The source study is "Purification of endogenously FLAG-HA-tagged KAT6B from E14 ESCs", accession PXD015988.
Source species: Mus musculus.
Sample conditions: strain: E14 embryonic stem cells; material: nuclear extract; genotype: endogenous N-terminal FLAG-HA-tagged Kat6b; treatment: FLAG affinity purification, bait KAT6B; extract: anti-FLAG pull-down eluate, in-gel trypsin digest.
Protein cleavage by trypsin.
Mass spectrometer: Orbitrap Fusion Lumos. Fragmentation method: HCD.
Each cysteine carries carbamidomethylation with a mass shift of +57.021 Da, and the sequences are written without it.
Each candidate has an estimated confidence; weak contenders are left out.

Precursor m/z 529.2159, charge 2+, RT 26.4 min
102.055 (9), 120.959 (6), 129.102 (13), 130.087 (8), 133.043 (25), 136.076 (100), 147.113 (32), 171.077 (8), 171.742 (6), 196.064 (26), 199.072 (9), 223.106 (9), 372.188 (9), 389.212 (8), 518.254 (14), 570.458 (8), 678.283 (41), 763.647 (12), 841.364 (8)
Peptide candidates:
#1 ESYCENQK, 99%
Molecular formula: C42H64N12O18S
Mass error: -0.9 ppm
Matched intensity: 76%
Protein match: Bromodomain-containing protein 1 (Brd1, G5E8P1)
Residues: 196-203
Observed mass: 1056.417 Da
Marked peaks: 147.113 y1 | 389.212 y3 | 518.254 y4 | 678.283 y5 | 129.102 y1-H2O | 130.087 y1-NH3 | 372.188 y3-NH3 | 199.072 b2-H2O | 102.055 a1 | 133.043 immonium C(cam) | 136.076 immonium Y